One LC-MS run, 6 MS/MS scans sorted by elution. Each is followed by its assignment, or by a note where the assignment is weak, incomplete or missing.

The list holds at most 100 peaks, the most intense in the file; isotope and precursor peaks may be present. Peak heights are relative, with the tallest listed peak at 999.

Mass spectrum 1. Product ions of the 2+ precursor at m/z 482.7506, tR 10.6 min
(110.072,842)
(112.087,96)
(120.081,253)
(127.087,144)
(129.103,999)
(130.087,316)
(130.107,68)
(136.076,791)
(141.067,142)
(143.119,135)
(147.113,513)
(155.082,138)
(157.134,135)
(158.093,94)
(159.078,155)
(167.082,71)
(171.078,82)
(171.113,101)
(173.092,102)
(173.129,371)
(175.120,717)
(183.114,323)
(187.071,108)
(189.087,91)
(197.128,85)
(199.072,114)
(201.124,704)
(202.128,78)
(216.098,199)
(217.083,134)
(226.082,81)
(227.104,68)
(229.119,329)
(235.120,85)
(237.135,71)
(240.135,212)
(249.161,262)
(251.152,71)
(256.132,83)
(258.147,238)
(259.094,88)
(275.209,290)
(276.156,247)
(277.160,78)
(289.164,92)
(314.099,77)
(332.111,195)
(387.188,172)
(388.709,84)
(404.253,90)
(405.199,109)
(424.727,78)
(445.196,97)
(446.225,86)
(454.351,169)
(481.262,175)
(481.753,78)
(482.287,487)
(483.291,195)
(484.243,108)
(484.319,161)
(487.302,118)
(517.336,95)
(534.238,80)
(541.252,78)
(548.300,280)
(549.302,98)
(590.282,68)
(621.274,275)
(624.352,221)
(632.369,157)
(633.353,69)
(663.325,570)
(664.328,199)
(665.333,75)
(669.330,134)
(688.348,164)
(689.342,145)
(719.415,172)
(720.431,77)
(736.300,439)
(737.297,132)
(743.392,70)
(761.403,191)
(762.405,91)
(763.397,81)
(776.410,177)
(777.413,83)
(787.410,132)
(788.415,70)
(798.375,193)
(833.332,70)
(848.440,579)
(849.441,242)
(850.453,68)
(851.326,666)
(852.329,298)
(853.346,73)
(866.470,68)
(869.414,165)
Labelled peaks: no assignments
Putative IDs: no peptide assigned
Several fragments fit a peptide of similar m/z: LDDSEEEK (2+, m/z 482.71): y1 147.113, b2 229.119, y2 276.156, y3 405.199, y4 534.238, y5 621.274, y6 736.300, y7 851.326

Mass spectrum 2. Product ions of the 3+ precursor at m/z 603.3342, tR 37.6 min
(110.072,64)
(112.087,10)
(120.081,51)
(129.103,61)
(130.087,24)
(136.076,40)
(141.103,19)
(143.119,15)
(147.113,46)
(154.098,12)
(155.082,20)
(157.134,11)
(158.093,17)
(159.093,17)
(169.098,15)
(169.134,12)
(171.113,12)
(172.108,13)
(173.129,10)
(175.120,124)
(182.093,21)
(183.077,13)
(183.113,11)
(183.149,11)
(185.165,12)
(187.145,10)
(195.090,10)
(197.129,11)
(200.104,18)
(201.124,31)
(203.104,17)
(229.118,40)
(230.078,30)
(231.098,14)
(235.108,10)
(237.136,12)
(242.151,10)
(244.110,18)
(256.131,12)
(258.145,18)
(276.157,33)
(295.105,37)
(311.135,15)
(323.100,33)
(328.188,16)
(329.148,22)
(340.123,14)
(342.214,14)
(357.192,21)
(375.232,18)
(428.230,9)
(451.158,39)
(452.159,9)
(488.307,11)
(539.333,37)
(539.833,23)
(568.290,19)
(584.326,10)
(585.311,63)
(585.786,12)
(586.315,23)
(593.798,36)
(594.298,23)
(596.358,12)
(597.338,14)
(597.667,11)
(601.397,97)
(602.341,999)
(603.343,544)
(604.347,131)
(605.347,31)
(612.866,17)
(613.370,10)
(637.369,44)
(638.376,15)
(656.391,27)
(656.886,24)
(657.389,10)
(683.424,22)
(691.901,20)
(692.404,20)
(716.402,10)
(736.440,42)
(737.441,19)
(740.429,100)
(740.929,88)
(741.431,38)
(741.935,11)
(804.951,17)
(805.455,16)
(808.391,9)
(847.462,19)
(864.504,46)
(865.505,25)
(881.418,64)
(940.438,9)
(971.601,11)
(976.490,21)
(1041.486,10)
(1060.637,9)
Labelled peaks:
175.120 → y1 +R
539.333 → y10 2+
612.866 → y11 2+ +F
691.901 → y13 2+ +AS
740.429 → y14 2+ +P
804.951 → y15 2+ +E
200.104 → b2 +QA
329.148 → b3 +E
158.093 → y1-NH3
864.504 → y8-NH3
1060.637 → y10-NH3
182.093 → b2-H2O
183.077 → b2-NH3
311.135 → b3-H2O
172.108 → a2
597.338 → p-H2O 3+
256.131 → int PAS
112.087 → imm(R-NH3)
120.081 → imm(F)
539.833 → y10 2+ isotope
597.667 → p-H2O 3+ isotope
613.370 → y11 2+ isotope
692.404 → y13 2+ isotope
740.929 → y14 2+ isotope
741.431 → y14 2+ 2nd isotope
741.935 → y14 2+ 3rd isotope
805.455 → y15 2+ isotope
865.505 → y8-NH3 isotope
Putative IDs:
1) QAEPASFPVPTRPVVGR | confident

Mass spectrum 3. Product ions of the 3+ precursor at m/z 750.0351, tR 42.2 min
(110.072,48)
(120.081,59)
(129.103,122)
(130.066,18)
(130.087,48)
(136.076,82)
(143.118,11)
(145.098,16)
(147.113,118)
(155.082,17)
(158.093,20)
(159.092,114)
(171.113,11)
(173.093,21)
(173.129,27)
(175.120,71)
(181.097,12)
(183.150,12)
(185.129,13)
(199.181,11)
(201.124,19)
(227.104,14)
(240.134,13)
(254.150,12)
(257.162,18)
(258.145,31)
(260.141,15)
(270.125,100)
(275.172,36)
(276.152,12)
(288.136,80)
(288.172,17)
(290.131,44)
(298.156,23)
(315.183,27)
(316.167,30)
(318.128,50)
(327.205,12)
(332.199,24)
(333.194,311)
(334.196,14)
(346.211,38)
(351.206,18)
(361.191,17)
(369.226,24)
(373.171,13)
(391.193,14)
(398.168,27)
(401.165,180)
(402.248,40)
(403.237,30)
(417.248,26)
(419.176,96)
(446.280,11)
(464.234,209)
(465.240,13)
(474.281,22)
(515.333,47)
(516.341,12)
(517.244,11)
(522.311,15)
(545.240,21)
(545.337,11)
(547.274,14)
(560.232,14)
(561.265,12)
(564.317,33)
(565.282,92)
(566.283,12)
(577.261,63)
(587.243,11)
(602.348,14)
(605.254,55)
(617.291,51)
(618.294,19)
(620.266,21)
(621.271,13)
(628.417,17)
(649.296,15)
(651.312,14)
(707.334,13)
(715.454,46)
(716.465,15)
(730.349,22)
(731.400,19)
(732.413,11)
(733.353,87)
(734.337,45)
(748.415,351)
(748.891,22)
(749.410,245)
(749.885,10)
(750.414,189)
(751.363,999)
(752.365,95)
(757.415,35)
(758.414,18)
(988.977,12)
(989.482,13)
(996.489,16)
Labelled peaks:
147.113 → y1 +K
545.337 → y5
757.415 → y7 +PD
988.977 → y19 2+
173.093 → b2 +AT
129.103 → y1-H2O
130.087 → y1-NH3
258.145 → y2-H2O
130.066 → y2-NH3 2+
155.082 → b2-H2O
254.150 → b3-H2O
145.098 → a2
110.072 → imm(H)
159.092 → imm(W)
758.414 → y7 isotope
989.482 → y19 2+ isotope
Putative IDs:
1) ATVGPDEPHAASTAWPDGVLEK | possible

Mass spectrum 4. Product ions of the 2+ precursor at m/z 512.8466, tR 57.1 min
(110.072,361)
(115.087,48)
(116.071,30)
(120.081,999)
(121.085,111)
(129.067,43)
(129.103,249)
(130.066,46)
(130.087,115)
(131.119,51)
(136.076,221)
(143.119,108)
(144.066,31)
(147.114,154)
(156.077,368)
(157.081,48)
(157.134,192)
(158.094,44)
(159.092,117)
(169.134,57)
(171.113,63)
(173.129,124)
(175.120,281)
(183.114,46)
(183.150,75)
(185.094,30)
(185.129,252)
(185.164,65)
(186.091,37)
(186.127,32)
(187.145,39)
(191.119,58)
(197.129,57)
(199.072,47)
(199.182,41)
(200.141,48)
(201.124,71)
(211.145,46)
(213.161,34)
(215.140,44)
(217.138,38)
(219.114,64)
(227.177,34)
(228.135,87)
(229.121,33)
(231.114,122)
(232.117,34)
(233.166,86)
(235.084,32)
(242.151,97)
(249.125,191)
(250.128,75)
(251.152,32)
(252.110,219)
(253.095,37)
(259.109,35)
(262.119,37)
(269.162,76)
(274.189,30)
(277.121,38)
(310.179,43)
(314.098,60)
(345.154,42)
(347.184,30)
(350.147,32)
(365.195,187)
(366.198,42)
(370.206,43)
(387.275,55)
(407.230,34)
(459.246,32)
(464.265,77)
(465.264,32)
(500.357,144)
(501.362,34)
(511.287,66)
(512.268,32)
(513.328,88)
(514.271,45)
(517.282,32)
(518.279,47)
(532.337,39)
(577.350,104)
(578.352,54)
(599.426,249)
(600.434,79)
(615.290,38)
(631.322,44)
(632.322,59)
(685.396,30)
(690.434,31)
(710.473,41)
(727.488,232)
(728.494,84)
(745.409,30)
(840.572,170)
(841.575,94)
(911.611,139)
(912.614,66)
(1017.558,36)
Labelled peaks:
175.120 → y1 +R
274.189 → y2 +V
387.275 → y3 +L
500.357 → y4 +L
599.426 → y5 +V
727.488 → y6 +Q
840.572 → y7 +L
911.611 → y8 +A
185.129 → b2 +IA
158.094 → y1-NH3
157.134 → a2
501.362 → y4 isotope
600.434 → y5 isotope
728.494 → y6 isotope
841.575 → y7 isotope
912.614 → y8 isotope
Putative IDs:
1) IALQVLLVR | confident

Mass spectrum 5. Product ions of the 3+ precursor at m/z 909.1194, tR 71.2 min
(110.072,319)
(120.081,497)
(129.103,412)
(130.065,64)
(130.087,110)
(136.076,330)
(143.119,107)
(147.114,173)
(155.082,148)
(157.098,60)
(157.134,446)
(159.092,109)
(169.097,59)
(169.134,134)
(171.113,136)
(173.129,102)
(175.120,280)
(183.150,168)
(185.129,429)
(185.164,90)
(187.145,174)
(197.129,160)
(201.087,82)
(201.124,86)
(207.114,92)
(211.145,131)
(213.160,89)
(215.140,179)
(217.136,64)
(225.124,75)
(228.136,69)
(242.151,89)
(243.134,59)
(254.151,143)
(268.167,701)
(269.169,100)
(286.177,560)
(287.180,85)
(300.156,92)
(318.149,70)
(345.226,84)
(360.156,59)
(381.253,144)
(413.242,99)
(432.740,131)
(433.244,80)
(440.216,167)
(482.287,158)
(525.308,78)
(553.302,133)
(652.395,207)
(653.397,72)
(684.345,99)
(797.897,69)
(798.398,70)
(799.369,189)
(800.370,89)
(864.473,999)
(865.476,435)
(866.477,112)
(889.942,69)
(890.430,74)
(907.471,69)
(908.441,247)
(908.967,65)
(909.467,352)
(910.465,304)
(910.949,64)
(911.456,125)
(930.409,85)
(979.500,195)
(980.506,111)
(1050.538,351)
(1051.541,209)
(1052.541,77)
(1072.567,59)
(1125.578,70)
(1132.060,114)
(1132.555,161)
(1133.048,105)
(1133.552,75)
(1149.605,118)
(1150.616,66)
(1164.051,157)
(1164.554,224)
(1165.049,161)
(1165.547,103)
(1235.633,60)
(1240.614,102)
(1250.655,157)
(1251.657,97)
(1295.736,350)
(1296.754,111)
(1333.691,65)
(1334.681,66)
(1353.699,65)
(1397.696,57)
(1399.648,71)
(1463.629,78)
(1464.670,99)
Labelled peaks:
175.120 → y1 +R
345.226 → y3 +AV
482.287 → y4 +H
864.473 → y8
432.740 → y8 2+
979.500 → y9 +D
1050.538 → y10 +A
1149.605 → y11 +V
1250.655 → y12 +T
1397.696 → y13 +M[Oxidation]
1164.051 → y22 2+
185.129 → b2 +AI
286.177 → b3 +T
1333.691 → y13-CH4SO
268.167 → b3-H2O
381.253 → b4-H2O
157.134 → a2
129.103 → int GV-CO
143.119 → int VA-CO
155.082 → int PG
157.098 → int GV
171.113 → int VA
173.129 → int TV-CO
183.150 → int LP-CO
187.145 → int IT-CO
197.129 → int IT-H2O
201.124 → int TV
211.145 → int LP
215.140 → int IT
225.124 → int EI-H2O
243.134 → int EI
254.151 → int PGV
300.156 → int GEI
440.216 → int PGVGE
553.302 → int PGVGEI
110.072 → imm(H)
269.169 → b3-H2O isotope
287.180 → b3 isotope
433.244 → y8 2+ isotope
865.476 → y8 isotope
866.477 → y8 2nd isotope
980.506 → y9 isotope
1051.541 → y10 isotope
1052.541 → y10 2nd isotope
1150.616 → y11 isotope
1164.554 → y22 2+ isotope
1165.049 → y22 2+ 2nd isotope
1165.547 → y22 2+ 3rd isotope
1251.657 → y12 isotope
Putative IDs:
1) AITLPGVGEIMDMM[Oxidation]TVADPDAVHAVR | likely
2) AITLPGVGEIMDM[Oxidation]MTVADPDAVHAVR | unlikely
3) AITLPGVGEIM[Oxidation]DMMTVADPDAVHAVR | unlikely

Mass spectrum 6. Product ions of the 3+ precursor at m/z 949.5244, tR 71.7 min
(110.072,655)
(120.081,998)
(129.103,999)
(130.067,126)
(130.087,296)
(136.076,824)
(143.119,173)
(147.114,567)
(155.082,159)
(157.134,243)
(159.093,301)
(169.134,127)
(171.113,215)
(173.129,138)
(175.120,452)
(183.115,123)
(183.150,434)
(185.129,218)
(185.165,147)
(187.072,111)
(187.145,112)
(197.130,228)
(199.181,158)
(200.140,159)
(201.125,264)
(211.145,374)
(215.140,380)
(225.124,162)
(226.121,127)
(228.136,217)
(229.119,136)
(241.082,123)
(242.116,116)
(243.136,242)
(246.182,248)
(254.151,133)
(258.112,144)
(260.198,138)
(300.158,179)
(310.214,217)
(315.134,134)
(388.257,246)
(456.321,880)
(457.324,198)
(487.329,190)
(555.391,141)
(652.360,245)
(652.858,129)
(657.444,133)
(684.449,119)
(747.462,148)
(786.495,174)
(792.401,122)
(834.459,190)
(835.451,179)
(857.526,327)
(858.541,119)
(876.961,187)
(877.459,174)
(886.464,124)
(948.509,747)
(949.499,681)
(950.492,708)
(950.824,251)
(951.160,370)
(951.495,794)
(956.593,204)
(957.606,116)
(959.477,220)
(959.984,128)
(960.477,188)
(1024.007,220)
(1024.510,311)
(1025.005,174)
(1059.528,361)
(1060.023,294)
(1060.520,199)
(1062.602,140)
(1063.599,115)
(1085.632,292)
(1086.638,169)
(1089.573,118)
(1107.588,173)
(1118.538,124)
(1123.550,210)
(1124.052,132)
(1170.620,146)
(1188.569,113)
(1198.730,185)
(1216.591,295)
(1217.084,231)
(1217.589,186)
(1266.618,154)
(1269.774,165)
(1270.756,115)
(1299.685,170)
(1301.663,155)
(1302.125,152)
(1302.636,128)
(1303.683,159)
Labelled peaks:
147.114 → y1 +K
246.182 → y2 +V
456.321 → y4 +PI
555.391 → y5 +V
1170.620 → y10
1299.685 → y11 +E
228.136 → b2 +LN
747.462 → b7
1062.602 → b10 +SVE
129.103 → y1-H2O
130.087 → y1-NH3
652.360 → b13-H2O 2+
1024.007 → b19-NH3 2+
200.140 → a2
310.214 → int VPI
110.072 → imm(H)
457.324 → y4 isotope
652.858 → b13-H2O 2+ isotope
1024.510 → b19-NH3 2+ isotope
1025.005 → b19-NH3 2+ 2nd isotope
1063.599 → b10 isotope
Putative IDs:
1) LNLHGIVSVESATLLEEEEVEVPIVK | probable

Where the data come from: Protein digestion was performed with trypsin. Fragmentation: HCD.